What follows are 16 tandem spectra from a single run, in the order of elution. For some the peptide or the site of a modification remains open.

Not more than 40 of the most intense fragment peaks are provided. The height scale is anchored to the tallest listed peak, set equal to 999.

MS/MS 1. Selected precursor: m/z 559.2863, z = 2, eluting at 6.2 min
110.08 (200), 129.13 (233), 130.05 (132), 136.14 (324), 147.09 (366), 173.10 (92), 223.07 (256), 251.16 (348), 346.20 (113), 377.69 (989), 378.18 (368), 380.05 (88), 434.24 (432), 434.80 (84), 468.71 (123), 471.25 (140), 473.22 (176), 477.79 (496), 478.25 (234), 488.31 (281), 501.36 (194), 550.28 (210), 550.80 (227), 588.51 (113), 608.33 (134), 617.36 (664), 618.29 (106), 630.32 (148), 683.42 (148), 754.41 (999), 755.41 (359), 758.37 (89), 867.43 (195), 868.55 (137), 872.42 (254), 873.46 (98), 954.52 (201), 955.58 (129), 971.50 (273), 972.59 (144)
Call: YSIHEQNVK
Confidence: high
Precursor mass error: +1.5 ppm; Cleavages seen: 8 of 8
Fragment assignments: {"immonium H": 110.08, "y1-H2O": 129.13, "y1": 147.09, "a2": 223.07, "b2": 251.16, "b3-H2O": 346.20, "y6 2+": 377.69, "y7 2+": 434.24, "y4-NH3": 471.25, "y8 2+": 477.79, "y4": 488.31, "b4": 501.36, "precursor-H2O 2+": 550.28, "y5": 617.36, "y5 M+1": 618.29, "b5": 630.32, "y6": 754.41, "y6 M+1": 755.41, "b6": 758.37, "y7": 867.43, "y7 M+1": 868.55, "b7": 872.42, "b7 M+1": 873.46, "y8": 954.52, "y8 M+1": 955.58, "b8": 971.50, "b8 M+1": 972.59}

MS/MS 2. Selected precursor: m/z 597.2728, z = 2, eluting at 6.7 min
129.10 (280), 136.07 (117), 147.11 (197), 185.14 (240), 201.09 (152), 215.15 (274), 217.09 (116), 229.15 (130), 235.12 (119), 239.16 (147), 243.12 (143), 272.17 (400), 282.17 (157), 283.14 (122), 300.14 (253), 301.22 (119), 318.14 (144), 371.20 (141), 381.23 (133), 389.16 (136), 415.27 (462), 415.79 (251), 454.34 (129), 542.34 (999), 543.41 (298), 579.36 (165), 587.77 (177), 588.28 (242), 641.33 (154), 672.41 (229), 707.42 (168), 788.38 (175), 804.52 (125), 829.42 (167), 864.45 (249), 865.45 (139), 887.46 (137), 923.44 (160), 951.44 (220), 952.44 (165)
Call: IEDEANDM(+15.99)IK
Confidence: fairly high
Precursor mass error: +2.4 ppm; Cleavages seen: 4 of 9
Fragment assignments: {"y1-H2O": 129.10, "y1": 147.11, "a2": 215.15, "b2": 243.12, "precursor-H2O 2+": 588.28, "b6": 672.41, "y6": 707.42, "y8": 951.44, "y8 M+1": 952.44}

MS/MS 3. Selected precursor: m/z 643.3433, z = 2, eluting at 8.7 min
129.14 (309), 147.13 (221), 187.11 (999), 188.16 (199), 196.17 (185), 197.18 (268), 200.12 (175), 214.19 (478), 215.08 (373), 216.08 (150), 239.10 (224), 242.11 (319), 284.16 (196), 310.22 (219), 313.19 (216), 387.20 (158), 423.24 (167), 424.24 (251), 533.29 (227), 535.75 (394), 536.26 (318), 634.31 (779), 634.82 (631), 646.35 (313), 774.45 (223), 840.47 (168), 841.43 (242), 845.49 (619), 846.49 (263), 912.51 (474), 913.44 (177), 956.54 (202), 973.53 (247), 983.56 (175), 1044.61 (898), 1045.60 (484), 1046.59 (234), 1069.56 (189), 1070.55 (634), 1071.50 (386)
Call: QLAQAQLEQEK
Confidence: high
Precursor mass error: +3.6 ppm; Cleavages seen: 7 of 10
Fragment assignments: {"y1-H2O": 129.14, "y1": 147.13, "a2": 214.19, "b2": 242.11, "b3": 313.19, "y3-NH3": 387.20, "b4-H2O": 423.24, "b4-NH3": 424.24, "y4": 533.29, "precursor-H2O 2+": 634.31, "y5": 646.35, "y6": 774.45, "y7": 845.49, "y7 M+1": 846.49, "y8-NH3": 956.54, "y8": 973.53, "y9": 1044.61, "y9 M+1": 1045.60}

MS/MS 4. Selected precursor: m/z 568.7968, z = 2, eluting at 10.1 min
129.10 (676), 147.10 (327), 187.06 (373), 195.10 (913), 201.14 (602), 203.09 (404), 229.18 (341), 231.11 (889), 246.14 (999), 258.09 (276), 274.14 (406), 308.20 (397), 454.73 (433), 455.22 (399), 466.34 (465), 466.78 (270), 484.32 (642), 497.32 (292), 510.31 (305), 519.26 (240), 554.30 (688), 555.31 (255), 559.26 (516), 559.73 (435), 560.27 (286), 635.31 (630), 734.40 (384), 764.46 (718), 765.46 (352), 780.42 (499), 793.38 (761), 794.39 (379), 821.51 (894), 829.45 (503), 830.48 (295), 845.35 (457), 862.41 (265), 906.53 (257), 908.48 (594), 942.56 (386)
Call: VEKEELFDK
Confidence: high
Precursor mass error: +2.6 ppm; Cleavages seen: 4 of 8
Fragment assignments: {"y1-H2O": 129.10, "y1": 147.10, "a2": 201.14, "b2": 229.18, "y7 2+": 454.73, "y8 2+": 519.26, "precursor-H2O 2+": 559.73, "y6": 780.42, "y7": 908.48}

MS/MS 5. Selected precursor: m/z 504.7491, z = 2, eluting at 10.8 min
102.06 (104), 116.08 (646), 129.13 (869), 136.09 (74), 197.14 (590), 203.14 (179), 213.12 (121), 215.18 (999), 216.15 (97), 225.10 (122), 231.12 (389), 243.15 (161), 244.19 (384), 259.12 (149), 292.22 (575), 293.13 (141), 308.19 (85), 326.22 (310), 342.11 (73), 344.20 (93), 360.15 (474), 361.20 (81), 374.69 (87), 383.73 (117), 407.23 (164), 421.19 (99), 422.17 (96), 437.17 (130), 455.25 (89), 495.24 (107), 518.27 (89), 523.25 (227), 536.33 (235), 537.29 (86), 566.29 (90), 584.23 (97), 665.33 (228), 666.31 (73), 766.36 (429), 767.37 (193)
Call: EITEEYKP
Confidence: high
Precursor mass error: +2.5 ppm; Cleavages seen: 6 of 7
Fragment assignments: {"a1": 102.06, "y1": 116.08, "immonium Y": 136.09, "a2": 215.18, "b2-H2O": 225.10, "b2": 243.15, "y2": 244.19, "b3-H2O": 326.22, "b3": 344.20, "y6 2+": 383.73, "y3": 407.23, "b4-H2O": 455.25, "y4-H2O": 518.27, "y4": 536.33, "y4 M+1": 537.29, "b5-H2O": 584.23, "y5": 665.33, "y5 M+1": 666.31, "y6": 766.36, "y6 M+1": 767.37}

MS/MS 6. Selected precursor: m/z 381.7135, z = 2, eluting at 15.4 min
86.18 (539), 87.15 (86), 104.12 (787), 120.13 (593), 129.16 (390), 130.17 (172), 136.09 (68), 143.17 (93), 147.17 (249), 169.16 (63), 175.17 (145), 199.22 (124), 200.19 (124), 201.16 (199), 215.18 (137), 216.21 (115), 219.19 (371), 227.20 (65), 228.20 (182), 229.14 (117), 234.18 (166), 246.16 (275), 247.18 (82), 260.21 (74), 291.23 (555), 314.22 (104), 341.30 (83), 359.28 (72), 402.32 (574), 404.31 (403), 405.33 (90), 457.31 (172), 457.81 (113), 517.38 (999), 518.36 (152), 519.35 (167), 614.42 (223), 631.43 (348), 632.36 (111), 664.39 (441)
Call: MNLLGSK
Confidence: high
Precursor mass error: +2.5 ppm; Cleavages seen: 6 of 6
Fragment assignments: {"immonium L/I": 86.18, "y1-H2O": 129.16, "y1": 147.17, "b2-H2O": 228.20, "y2": 234.18, "b2": 246.16, "y3": 291.23, "b3-H2O": 341.30, "b3": 359.28, "y4": 404.31, "y4 M+1": 405.33, "y5": 517.38, "y5 M+1": 518.36, "y6-NH3": 614.42, "y6": 631.43, "y6 M+1": 632.36}

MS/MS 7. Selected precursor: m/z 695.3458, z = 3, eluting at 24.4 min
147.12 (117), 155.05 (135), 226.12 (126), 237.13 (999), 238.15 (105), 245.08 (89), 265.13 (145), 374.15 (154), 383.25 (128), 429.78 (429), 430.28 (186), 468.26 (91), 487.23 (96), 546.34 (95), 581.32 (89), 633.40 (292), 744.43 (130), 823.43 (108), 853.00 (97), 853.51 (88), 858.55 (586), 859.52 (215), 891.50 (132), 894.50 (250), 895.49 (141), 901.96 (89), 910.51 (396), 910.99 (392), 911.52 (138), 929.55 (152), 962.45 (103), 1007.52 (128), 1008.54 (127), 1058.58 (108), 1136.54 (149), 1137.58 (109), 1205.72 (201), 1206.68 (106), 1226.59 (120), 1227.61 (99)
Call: TYDEELKFEAPQSGLTQK
Confidence: high
Precursor mass error: +2.2 ppm; Cleavages seen: 9 of 17
Fragment assignments: {"y1": 147.12, "a2": 237.13, "b2": 265.13, "y8 2+": 429.78, "y5": 546.34, "y6": 633.40, "y7-NH3": 744.43, "y15 2+": 853.00, "y8": 858.55, "y8 M+1": 859.52, "y16 2+": 910.51, "y9": 929.55, "y10": 1058.58, "y11": 1205.72, "y11 M+1": 1206.68, "b10": 1226.59, "b10 M+1": 1227.61}

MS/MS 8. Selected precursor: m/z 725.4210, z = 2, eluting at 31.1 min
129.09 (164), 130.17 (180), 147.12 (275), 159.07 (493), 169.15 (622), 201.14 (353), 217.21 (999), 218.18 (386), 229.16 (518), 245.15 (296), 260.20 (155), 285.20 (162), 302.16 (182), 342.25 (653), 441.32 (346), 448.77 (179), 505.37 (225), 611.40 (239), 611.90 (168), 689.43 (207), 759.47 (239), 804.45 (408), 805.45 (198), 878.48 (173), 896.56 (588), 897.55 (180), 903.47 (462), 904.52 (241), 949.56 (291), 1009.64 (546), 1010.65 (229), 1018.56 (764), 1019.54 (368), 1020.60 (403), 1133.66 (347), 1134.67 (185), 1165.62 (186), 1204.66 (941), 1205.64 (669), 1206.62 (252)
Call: DILVLHEEALVAK
Confidence: high
Precursor mass error: +2.5 ppm; Cleavages seen: 9 of 12
Fragment assignments: {"y1-H2O": 129.09, "y1-NH3": 130.17, "y1": 147.12, "a2": 201.14, "b2": 229.16, "b3": 342.25, "b4": 441.32, "y8 2+": 448.77, "y9 2+": 505.37, "y11 2+": 611.40, "y7": 759.47, "y8-H2O": 878.48, "y8": 896.56, "y8 M+1": 897.55, "b8": 949.56, "y9": 1009.64, "y9 M+1": 1010.65, "b9": 1020.60, "b10": 1133.66, "b10 M+1": 1134.67}

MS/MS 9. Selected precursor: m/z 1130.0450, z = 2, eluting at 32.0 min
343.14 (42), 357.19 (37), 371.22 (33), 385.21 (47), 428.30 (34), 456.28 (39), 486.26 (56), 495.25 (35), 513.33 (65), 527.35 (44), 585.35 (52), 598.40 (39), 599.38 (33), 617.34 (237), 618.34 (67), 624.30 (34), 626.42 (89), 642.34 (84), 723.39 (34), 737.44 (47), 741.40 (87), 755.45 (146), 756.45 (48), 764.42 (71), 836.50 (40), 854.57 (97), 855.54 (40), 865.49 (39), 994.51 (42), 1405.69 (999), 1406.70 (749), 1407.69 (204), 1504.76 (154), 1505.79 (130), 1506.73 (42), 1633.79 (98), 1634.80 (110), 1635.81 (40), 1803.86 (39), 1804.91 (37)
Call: GVIDAGLEVPANEETFPSEER
Confidence: high
Precursor mass error: +2.3 ppm; Cleavages seen: 10 of 20
Fragment assignments: {"a4": 357.19, "b4": 385.21, "a5": 428.30, "b5": 456.28, "b6-H2O": 495.25, "b6": 513.33, "a7": 598.40, "y5": 617.34, "y5 M+1": 618.34, "b7": 626.42, "b8-H2O": 737.44, "b8": 755.45, "b8 M+1": 756.45, "y6": 764.42, "b9-H2O": 836.50, "b9": 854.57, "b9 M+1": 855.54, "y7": 865.49, "y8": 994.51, "y12": 1405.69, "y12 M+1": 1406.70, "y13": 1504.76, "y13 M+1": 1505.79, "y14": 1633.79, "y14 M+1": 1634.80, "y16": 1803.86, "y16 M+1": 1804.91}

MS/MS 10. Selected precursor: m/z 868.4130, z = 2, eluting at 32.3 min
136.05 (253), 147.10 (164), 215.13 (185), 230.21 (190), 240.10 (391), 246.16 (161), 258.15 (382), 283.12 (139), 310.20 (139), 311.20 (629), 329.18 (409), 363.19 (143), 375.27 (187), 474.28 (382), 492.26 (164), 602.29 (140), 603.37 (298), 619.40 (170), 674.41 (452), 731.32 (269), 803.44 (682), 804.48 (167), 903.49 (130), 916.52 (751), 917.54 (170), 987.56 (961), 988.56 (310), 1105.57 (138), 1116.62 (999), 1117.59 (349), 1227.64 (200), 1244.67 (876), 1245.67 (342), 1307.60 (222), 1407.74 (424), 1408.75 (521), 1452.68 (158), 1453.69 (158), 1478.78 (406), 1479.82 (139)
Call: EQAYQEALEAEVEAR
Confidence: high
Precursor mass error: +3.1 ppm; Cleavages seen: 12 of 14
Fragment assignments: {"immonium Y": 136.05, "a2": 230.21, "b2-H2O": 240.10, "y2": 246.16, "b2": 258.15, "b3-H2O": 311.20, "b3": 329.18, "y3": 375.27, "y4": 474.28, "b4": 492.26, "b5-H2O": 602.29, "y5": 603.37, "y6": 674.41, "b6-H2O": 731.32, "y7": 803.44, "y7 M+1": 804.48, "y8": 916.52, "y8 M+1": 917.54, "y9": 987.56, "y9 M+1": 988.56, "a10": 1105.57, "y10": 1116.62, "y10 M+1": 1117.59, "y11-NH3": 1227.64, "y11": 1244.67, "y11 M+1": 1245.67, "y12": 1407.74, "y13": 1478.78, "y13 M+1": 1479.82}

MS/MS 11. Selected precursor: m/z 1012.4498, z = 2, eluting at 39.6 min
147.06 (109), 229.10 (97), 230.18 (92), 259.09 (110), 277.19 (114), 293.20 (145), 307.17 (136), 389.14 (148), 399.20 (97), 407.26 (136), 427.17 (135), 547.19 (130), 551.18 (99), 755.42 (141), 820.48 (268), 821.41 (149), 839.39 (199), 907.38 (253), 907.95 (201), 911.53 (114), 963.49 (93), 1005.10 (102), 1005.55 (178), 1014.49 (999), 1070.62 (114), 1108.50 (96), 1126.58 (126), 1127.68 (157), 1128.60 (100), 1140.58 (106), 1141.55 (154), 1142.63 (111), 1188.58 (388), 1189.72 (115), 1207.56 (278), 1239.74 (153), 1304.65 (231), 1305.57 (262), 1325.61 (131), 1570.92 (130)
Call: EYNWQYSDALMSFNQK
Confidence: fairly high
Precursor mass error: +3.4 ppm; Cleavages seen: 4 of 15
Fragment assignments: {"y1": 147.06, "b2": 293.20, "y3 or b3-H2O": 389.14, "b3": 407.26, "y10": 1140.58}

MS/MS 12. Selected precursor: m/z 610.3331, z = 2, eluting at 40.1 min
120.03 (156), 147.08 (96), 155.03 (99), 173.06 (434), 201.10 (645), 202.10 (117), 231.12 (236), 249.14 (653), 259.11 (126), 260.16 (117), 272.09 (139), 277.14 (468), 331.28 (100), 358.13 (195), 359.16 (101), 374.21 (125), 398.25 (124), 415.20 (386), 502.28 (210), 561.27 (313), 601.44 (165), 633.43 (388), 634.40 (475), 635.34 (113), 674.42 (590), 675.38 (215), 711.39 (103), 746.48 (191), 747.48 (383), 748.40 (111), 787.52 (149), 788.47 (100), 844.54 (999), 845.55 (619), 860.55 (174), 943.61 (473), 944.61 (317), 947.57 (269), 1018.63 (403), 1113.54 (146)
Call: EFVGLIDDALK
Confidence: high
Precursor mass error: +1.7 ppm; Cleavages seen: 7 of 10
Fragment assignments: {"immonium F": 120.03, "y1": 147.08, "a2": 249.14, "b2-H2O": 259.11, "b2": 277.14, "y3": 331.28, "b3-H2O": 358.13, "b4-H2O": 415.20, "y5": 561.27, "precursor-H2O 2+": 601.44, "y6": 674.42, "y6 M+1": 675.38, "a7": 746.48, "y7": 787.52, "y8": 844.54, "y8 M+1": 845.55, "y9": 943.61, "y9 M+1": 944.61}

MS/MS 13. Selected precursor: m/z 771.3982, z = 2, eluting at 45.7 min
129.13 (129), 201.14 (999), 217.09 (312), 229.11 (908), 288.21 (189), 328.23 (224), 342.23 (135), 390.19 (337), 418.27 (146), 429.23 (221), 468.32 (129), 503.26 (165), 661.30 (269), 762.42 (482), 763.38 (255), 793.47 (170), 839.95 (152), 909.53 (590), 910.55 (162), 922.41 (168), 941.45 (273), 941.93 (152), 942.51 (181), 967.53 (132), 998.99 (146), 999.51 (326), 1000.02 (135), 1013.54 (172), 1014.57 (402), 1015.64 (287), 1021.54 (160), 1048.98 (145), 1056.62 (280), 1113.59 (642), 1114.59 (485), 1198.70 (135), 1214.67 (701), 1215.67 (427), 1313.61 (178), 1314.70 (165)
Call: DIVTGFFTSAINEK
Confidence: high
Precursor mass error: +2.9 ppm; Cleavages seen: 8 of 13
Fragment assignments: {"y1-H2O": 129.13, "a2": 201.14, "b2": 229.11, "b3": 328.23, "y3": 390.19, "b4": 429.23, "b5-H2O": 468.32, "y4": 503.26, "y6": 661.30, "y8": 909.53, "y8 M+1": 910.55, "b10-H2O": 1021.54, "y9": 1056.62, "y10": 1113.59, "y10 M+1": 1114.59, "y11": 1214.67, "y11 M+1": 1215.67, "y12": 1313.61, "y12 M+1": 1314.70}

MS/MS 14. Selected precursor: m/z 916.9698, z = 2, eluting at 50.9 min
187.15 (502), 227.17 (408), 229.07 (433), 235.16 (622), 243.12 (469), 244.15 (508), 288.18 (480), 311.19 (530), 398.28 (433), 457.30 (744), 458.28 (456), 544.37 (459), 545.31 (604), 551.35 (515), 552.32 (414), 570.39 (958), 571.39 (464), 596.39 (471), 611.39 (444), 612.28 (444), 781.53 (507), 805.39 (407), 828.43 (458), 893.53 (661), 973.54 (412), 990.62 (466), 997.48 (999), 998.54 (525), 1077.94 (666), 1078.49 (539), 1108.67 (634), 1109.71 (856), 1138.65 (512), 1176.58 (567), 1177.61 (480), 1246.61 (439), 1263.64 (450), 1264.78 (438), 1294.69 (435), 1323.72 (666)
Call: LGISAQPLLENSLDDFT
Confidence: low
Fragment assignments: {"b6": 570.39, "b6 M+1": 571.39, "b9": 893.53, "y11": 1263.64, "y11 M+1": 1264.78}

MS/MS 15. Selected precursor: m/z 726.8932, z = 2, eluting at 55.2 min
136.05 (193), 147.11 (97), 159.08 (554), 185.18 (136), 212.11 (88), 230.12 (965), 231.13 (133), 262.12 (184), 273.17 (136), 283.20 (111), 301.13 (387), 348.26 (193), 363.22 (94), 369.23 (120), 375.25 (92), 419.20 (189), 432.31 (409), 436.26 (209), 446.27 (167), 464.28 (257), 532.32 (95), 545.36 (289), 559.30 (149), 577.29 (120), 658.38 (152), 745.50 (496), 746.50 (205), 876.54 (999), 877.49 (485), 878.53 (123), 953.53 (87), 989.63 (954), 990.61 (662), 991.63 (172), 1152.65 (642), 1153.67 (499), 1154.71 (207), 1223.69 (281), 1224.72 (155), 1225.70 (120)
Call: TGAAYLMSLLGLDK
Confidence: high
Precursor mass error: +1.7 ppm; Cleavages seen: 12 of 13
Fragment assignments: {"immonium Y": 136.05, "y1": 147.11, "b2": 159.08, "b3-H2O": 212.11, "b3": 230.12, "y2": 262.12, "a4": 273.17, "b4-H2O": 283.20, "b4": 301.13, "y3": 375.25, "y4": 432.31, "a5": 436.26, "b5-H2O": 446.27, "b5": 464.28, "y5": 545.36, "b6-H2O": 559.30, "b6": 577.29, "y6": 658.38, "y7": 745.50, "y7 M+1": 746.50, "y8": 876.54, "y8 M+1": 877.49, "y9": 989.63, "y9 M+1": 990.61, "y10": 1152.65, "y10 M+1": 1153.67, "y11": 1223.69, "y11 M+1": 1224.72}

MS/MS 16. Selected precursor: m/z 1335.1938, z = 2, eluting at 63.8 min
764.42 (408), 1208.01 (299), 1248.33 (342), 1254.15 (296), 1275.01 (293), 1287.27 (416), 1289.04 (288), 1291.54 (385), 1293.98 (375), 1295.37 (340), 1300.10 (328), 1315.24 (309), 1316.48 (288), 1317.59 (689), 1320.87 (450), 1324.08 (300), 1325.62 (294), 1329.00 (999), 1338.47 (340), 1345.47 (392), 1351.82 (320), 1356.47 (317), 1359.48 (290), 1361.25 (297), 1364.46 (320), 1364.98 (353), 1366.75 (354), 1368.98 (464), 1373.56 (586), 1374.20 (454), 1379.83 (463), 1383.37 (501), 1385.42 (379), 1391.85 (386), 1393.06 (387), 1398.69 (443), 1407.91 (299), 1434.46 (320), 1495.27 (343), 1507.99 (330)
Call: MIEPNQDVPIIVSLVGSIPEDFEK
Confidence: low
Fragment assignments: {"y6": 764.42, "y12": 1320.87}

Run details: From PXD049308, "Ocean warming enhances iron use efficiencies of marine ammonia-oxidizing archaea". Material from Nitrosopumilus maritimus SCM1 was analysed. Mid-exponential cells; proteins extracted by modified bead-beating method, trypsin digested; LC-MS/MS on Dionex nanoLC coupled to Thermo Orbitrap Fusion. Recorded for this sample: strain: SCM1; material: whole cells; medium: trace metal clean medium with 1 mM ammonia. Digested with trypsin. The peptides were measured on Orbitrap Fusion. The fragment scans are low resolution (about ±0.5 m/z).